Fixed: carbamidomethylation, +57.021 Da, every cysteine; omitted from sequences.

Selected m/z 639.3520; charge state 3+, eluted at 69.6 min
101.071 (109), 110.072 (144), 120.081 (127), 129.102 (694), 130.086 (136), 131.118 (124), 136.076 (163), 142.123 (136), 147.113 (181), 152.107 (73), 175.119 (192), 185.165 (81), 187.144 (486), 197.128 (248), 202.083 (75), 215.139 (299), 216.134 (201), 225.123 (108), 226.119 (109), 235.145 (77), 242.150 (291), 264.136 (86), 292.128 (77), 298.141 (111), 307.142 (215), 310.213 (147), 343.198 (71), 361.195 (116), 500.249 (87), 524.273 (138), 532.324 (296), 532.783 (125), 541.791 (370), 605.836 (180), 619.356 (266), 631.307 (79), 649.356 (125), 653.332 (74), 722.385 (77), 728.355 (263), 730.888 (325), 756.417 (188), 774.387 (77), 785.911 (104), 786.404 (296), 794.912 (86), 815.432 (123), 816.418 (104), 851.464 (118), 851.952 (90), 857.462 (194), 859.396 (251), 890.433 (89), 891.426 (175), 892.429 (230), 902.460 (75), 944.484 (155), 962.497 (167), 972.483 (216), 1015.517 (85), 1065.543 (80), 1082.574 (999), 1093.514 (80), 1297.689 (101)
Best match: LTLQYSKPQTHSPFLR (confidence 99%)
Elemental formula: C88H138N24O24
Precursor error: +1.3 ppm
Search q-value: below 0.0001
Residues whose order the peaks leave open: L1-T2, Y5-S6, P8-Q9, P13-L15
Assigned peaks:
175.119,y_1
532.324,y_4
756.417,y_6
857.462,y_7
1082.574,y_9
541.791,y_9++
605.836,y_10++
730.888,y_12++
794.912,y_13++
851.464,y_14++
215.139,b_2
1297.689,b_11
649.356,b_11++
1065.543,y_9-NH3
532.783,y_9-H2O++
785.911,y_13-H2O++
786.404,y_13-NH3++
197.128,b_2-H2O
310.213,b_3-H2O
187.144,a_2
216.134,int(SK)
226.119,int(PQ)
242.150,int(LQ)
264.136,int(QY-CO)
292.128,int(QY)
343.198,int(TLQ)
101.071,immonium Q
110.072,immonium H
120.081,immonium F
136.076,immonium Y

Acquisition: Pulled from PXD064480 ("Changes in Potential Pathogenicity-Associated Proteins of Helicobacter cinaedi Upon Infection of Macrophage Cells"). The sample was prepared from Helicobacter cinaedi CCUG 18818 = ATCC BAA-847. The sample: strain: ATCC BAA-847. Digestion protease: trypsin. Source instrument: Q Exactive HF.